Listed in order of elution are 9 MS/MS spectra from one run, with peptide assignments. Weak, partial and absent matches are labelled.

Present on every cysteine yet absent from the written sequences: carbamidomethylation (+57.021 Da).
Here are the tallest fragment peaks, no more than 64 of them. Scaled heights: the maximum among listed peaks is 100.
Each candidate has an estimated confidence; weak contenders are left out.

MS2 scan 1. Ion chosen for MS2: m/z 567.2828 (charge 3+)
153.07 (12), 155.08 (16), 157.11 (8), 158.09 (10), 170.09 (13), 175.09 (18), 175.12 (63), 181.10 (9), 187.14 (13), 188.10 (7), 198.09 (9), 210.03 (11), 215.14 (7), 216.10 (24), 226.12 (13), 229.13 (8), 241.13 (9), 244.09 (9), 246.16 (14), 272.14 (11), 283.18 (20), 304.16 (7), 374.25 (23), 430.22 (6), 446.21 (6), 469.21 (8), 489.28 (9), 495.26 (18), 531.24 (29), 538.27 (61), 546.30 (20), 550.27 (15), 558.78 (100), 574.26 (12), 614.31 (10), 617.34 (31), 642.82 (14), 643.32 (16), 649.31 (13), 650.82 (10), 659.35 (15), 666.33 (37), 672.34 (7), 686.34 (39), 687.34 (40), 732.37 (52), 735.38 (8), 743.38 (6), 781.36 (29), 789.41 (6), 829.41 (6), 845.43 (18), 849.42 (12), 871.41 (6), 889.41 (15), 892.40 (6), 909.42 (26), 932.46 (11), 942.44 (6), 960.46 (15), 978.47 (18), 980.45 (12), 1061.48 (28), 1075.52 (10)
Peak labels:
157.11  y1-H2O
158.09  y1-NH3
175.12  y1
188.10  a3
198.09  b3-H2O
216.10  b3
229.13  y2-NH3
244.09  internal DAG
246.16  y2
374.25  y3
489.28  y4
546.30  y5
614.31  y13²⁺
617.34  y6
642.82  y14²⁺
643.32  y14²⁺ isotope
686.34  y15²⁺
732.37  y7
Sequence: GGTLSGD(-h2o)AAAGKDAGDKAR, leaning

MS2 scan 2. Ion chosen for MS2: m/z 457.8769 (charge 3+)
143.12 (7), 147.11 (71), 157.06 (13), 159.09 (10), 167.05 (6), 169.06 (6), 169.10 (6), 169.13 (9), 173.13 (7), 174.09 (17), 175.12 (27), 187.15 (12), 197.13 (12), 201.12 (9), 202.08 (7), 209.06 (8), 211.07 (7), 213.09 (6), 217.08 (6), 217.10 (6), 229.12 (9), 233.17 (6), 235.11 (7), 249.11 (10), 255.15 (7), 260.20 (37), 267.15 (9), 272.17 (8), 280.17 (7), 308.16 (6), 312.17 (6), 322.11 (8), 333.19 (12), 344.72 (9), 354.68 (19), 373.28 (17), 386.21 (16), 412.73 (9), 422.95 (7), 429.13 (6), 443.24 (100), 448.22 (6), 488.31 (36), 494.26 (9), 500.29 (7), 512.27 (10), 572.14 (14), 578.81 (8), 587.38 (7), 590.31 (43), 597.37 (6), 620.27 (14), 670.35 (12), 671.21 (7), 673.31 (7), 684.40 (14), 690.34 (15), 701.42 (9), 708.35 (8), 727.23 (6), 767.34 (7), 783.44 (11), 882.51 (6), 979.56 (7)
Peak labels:
147.11  y1
174.09  a2
187.15  y3²⁺
202.08  b2
260.20  y2
373.28  y3
488.31  y4
572.14  b5
587.38  y5
671.21  b6
684.40  y6-NH3
701.42  y6
Sequence: NSADCVNVDLLK + an aluminium ion in place of three protons (+23.958 Da) (site open), fairly confident

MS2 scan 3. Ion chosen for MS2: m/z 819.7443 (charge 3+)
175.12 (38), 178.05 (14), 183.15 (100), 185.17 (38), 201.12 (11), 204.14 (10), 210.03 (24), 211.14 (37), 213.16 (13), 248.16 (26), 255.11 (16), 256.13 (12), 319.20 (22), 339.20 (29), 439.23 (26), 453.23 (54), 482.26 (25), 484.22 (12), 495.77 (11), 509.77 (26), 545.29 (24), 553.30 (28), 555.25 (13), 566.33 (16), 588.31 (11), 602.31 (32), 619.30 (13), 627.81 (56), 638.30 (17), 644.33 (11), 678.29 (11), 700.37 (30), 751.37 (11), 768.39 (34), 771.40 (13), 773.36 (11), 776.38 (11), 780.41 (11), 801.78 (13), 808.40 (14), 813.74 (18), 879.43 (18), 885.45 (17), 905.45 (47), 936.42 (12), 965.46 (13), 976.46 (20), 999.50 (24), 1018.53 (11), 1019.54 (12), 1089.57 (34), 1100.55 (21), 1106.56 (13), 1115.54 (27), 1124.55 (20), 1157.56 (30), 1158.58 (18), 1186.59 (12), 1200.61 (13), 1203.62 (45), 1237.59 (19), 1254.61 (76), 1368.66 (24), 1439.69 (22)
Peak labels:
183.15  a2
201.12  internal LS
211.14  b2
248.16  y2
256.13  internal PGT
319.20  y3
339.20  b3
453.23  b8²⁺
482.26  y4
484.22  internal PGTNN
509.77  b9²⁺
545.29  b10²⁺
553.30  y5
555.25  internal PGTNNA
566.33  b5
602.31  b11²⁺
619.30  y12-NH3²⁺
627.81  y12²⁺
700.37  y6
751.37  b7-NH3
768.39  b7
771.40  y7
813.74  parent-H2O³⁺
879.43  b17²⁺
885.45  y8
905.45  b8
999.50  y9
1018.53  b9
1019.54  b9 isotope
1089.57  b10
1100.55  y10
1115.54  y21-NH3²⁺
1157.56  y11
1186.59  b11-NH3
1203.62  b11
1237.59  y12-NH3
1254.61  y12
1368.66  y13
1439.69  y14
Sequence: PLQNLSDHLANPGTNNAFAYATK, confident

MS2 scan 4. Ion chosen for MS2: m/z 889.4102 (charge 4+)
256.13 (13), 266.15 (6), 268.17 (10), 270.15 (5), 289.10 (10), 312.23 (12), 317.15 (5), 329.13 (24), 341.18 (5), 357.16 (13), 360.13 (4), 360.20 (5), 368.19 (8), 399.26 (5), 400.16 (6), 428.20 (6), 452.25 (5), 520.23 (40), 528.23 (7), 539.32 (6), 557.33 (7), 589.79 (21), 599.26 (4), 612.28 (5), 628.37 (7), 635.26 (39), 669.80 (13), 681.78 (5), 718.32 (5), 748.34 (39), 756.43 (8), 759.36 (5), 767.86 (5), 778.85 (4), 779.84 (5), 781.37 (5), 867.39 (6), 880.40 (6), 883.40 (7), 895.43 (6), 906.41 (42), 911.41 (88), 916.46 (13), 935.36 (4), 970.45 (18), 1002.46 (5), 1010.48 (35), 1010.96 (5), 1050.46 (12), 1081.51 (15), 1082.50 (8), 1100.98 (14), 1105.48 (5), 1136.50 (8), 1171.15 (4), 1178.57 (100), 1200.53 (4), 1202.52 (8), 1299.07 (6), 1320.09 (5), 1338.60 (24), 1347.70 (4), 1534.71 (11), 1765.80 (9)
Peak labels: no assignments
Sequence: not identified

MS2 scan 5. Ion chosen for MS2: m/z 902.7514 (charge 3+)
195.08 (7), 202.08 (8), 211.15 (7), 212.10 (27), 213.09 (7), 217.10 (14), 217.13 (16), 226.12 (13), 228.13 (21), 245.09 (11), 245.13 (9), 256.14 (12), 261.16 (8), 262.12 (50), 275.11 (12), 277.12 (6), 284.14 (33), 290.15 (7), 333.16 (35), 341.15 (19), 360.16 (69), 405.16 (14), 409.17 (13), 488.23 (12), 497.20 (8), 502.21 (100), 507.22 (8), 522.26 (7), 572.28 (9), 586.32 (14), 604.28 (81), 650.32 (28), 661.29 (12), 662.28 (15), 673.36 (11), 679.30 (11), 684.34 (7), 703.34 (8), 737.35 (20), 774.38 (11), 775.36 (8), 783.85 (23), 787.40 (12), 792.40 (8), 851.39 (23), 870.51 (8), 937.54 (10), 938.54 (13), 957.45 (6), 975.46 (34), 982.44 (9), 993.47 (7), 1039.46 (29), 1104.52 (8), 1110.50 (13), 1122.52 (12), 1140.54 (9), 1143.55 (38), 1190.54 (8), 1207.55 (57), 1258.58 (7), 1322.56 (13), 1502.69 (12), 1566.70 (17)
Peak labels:
202.08  internal NS
212.10  b2-H2O
213.09  b2-NH3
217.13  internal FP-CO
226.12  internal PAG
228.13  internal IN
245.13  internal FP
341.15  internal DPAG
360.16  internal PFD
507.22  internal FPFD
572.28  y12-CH4SO²⁺
586.32  y6-CH4SO
604.28  y12²⁺
650.32  y6
661.29  b7-H2O
662.28  b7-NH3
673.36  y7-CH4SO
679.30  b7
737.35  y7
774.38  b8-H2O
775.36  b8-NH3
783.85  y15²⁺
787.40  y8-CH4SO
792.40  b8
851.39  y8
975.46  b10-H2O
982.44  y9
993.47  b10
1039.46  y10
1110.50  y11
1122.52  b11-H2O
1140.54  b11
1143.55  y12-CH4SO
1207.55  y12
1258.58  y13-CH4SO
1322.56  y13
1502.69  y15-CH4SO
1566.70  y15
Sequence: QTGTSGFINSFPFDPAGMNSPSM(ox)ATK, fairly confident

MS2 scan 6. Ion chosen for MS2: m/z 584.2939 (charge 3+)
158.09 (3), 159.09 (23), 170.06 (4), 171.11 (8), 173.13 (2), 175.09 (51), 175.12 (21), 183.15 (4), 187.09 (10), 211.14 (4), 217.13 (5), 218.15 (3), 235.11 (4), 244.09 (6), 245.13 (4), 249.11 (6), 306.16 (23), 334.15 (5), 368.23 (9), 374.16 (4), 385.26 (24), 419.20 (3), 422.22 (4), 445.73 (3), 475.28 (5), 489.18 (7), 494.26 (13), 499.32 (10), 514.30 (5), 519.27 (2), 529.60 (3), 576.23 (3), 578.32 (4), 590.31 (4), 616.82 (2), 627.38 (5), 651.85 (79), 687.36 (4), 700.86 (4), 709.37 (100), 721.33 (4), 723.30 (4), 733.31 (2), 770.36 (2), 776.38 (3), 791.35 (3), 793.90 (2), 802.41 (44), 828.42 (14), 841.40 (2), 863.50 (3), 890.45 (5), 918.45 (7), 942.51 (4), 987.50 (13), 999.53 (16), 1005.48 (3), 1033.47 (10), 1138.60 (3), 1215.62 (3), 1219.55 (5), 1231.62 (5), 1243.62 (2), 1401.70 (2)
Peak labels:
158.09  y1-NH3
159.09  immonium W
175.12  y1
183.15  internal PL-CO
211.14  internal PL
306.16  a2
334.15  b2
368.23  y3-NH3
385.26  y3
419.20  internal DFR
514.30  y4
578.32  y9²⁺
627.38  y5
651.85  y10²⁺
700.86  y11-NH3²⁺
709.37  y11²⁺
802.41  y12²⁺
828.42  y6-NH3
942.51  y7
999.53  y8
1138.60  y9-NH3
Sequence: FWDFRGPW(diox)LEPLR, fairly confident

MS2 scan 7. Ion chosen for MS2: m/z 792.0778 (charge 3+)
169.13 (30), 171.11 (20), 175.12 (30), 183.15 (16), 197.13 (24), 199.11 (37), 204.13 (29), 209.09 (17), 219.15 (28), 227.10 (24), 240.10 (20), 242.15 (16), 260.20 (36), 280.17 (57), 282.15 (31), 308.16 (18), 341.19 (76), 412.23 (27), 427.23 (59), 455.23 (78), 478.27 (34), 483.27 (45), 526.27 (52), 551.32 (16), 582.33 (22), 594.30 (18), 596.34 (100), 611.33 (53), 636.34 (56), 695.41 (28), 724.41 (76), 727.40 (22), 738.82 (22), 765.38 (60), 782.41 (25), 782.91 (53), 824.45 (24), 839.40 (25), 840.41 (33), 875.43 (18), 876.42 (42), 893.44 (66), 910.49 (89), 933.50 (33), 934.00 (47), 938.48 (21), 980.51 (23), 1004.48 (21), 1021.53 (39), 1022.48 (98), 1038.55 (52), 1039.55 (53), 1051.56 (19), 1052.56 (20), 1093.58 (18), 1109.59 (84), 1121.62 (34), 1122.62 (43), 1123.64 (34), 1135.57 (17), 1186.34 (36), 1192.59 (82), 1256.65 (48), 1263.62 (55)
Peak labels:
242.15  internal IAG
260.20  y2
282.15  internal AE(-h2o)V
478.27  y4
596.34  b6
611.33  b13-H2O²⁺
636.34  y6
695.41  b7
765.38  y7
824.45  b8
840.41  y16²⁺
875.43  y8-H2O
876.42  y8-NH3
893.44  y8
980.51  b10-H2O
1004.48  y9-H2O
1022.48  y9
1093.58  b11-H2O
1135.57  y10
1192.59  y11
1263.62  y12
Sequence: AKITAE(-h2o)VESSIAGLEQESASMLK, leaning or AKIT(-h2o)AEVESSIAGLEQESASMLK, doubtful
Localization is not certain.

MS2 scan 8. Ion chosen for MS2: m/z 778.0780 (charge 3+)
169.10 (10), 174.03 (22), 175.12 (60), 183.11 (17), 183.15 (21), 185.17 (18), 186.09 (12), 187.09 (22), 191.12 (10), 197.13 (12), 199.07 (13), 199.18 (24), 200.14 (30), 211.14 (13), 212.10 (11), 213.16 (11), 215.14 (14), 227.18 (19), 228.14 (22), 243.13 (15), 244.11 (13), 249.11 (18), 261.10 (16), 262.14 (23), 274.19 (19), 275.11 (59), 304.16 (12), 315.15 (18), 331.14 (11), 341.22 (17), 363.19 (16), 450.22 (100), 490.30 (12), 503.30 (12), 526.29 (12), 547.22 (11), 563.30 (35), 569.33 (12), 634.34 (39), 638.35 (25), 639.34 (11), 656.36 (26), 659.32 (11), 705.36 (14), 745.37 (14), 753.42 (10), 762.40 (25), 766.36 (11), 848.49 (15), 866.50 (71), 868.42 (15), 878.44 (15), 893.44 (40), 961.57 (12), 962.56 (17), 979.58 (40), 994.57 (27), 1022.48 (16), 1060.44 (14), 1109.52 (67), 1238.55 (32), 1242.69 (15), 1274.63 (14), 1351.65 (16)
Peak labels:
183.15  internal PI-CO
185.17  internal VL-CO
199.18  internal LL-CO
200.14  a2
211.14  internal PI
213.16  internal VL
215.14  internal LE-CO
227.18  internal LL
228.14  b2
243.13  internal LE
262.14  y2
331.14  internal MQA
341.22  b3
363.19  y3
450.22  y4
563.30  y5
569.33  b5
634.34  y6
638.35  b6-H2O
639.34  b6-NH3
656.36  b6
745.37  y7-NH3
753.42  b7
762.40  y7
848.49  b8-H2O
866.50  b8
893.44  y8
961.57  b9-H2O
962.56  b9-NH3
979.58  b9
1022.48  y9
1109.52  y10
1238.55  y11
1351.65  y12
Sequence: QVLLDSPILLESEMQAISTDK at M+2, confident

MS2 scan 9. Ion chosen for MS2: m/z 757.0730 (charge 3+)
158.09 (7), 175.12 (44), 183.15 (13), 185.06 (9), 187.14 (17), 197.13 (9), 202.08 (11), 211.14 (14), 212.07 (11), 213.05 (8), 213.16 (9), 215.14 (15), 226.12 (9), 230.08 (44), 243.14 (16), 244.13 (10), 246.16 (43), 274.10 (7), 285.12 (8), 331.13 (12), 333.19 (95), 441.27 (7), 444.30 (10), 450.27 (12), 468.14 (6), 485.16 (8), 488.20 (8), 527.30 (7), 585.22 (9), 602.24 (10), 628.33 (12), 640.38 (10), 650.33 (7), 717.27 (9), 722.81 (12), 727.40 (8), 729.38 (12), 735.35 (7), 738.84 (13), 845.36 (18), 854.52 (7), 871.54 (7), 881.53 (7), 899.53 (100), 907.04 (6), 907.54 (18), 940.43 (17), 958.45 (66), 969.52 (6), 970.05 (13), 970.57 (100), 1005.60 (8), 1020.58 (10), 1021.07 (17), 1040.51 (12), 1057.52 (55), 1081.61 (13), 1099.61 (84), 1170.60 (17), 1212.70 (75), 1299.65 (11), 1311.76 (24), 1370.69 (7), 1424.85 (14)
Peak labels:
158.09  y1-NH3
175.12  y1
187.14  internal TI-CO
197.13  internal TI-H2O
202.08  a2
212.07  b2-H2O
213.05  b2-NH3
213.16  internal LV
215.14  internal TI
230.08  b2
243.14  internal LE
244.13  internal DK
246.16  y2
274.10  internal TGD
331.13  b3
333.19  y3
441.27  y8-H2O²⁺
450.27  y8²⁺
485.16  b5-H2O
585.22  b6-NH3
602.24  b6
650.33  b12²⁺
717.27  b7
845.36  b8
881.53  y8-H2O
899.53  y8
940.43  b9-H2O
958.45  b9
970.05  y18²⁺
970.57  y9
1020.58  y19²⁺
1021.07  y19²⁺ isotope
1057.52  b10
1081.61  y10-H2O
1099.61  y10
1170.60  b11
1212.70  y11
1299.65  b12
1311.76  y12
1370.69  b13
1424.85  y13
Sequence: DNTGDVDKLVLEAE(-h2o)TILKSAR, leaning or DNTGDVDKLVLEAET(-h2o)ILKSAR, doubtful
Localization is not certain.

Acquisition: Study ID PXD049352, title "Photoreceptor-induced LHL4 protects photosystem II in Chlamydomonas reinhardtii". The sample was prepared from Chlamydomonas reinhardtii. The enzyme used for digestion was trypsin. The data come from Orbitrap Exploris 480.